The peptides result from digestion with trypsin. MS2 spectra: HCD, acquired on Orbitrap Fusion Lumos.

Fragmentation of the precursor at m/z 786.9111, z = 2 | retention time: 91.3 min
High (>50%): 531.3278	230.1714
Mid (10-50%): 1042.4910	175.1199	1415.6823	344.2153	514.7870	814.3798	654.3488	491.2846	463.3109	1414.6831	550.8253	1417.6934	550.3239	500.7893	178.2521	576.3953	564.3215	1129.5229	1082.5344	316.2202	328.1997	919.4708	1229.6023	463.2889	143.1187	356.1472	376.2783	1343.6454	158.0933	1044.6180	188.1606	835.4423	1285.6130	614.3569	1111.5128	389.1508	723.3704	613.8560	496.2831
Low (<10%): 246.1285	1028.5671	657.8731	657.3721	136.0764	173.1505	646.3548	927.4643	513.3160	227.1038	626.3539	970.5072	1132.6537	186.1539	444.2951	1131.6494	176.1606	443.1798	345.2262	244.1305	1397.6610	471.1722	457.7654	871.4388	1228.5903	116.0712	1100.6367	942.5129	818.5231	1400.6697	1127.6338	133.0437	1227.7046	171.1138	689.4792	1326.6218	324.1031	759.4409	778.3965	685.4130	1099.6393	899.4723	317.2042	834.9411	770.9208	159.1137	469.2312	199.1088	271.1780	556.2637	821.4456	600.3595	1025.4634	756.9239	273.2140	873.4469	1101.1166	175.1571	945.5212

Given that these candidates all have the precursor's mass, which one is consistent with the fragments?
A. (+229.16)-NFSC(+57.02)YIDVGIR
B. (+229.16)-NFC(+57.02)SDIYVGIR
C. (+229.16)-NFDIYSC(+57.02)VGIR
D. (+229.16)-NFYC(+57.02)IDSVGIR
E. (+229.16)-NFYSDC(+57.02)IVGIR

The answer is D. Matching the b and y ions to the spectrum gives 10 for A, 10 for B, 10 for C, 18 for D and 12 for E.

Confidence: 0.99
Peak labels:
m/z 175.1199: y1
m/z 345.2262: y3
m/z 444.2951: y4
m/z 531.3278: y5
m/z 646.3548: y6
m/z 759.4409: y7
m/z 919.4708: y8
m/z 1082.5344: y9
m/z 1229.6023: y10
m/z 344.2153: b1
m/z 491.2846: b2
m/z 654.3488: b3
m/z 814.3798: b4
m/z 927.4643: b5
m/z 1042.4910: b6
m/z 1129.5229: b7
m/z 1228.5903: b8
m/z 1285.6130: b9
m/z 158.0933: y1-NH3
m/z 271.1780: y2-NH3
m/z 328.1997: y3-NH3
m/z 513.3160: y5-H2O
m/z 1025.4634: b6-NH3
m/z 1111.5128: b7-H2O
m/z 316.2202: a1
m/z 463.2889: a2
m/z 626.3539: a3
m/z 899.4723: a5
m/z 778.3965: parent-NH3 2+
m/z 143.1187: int. GI-CO
m/z 171.1138: int. GI
m/z 244.1305: int. SVG
m/z 324.1031: int. YC(+57.02)
m/z 389.1508: int. C(+57.02)ID
m/z 471.1722: int. FYC(+57.02)
m/z 133.0437: imm. C(cam)
m/z 136.0764: imm. Y
m/z 230.1714: tag ion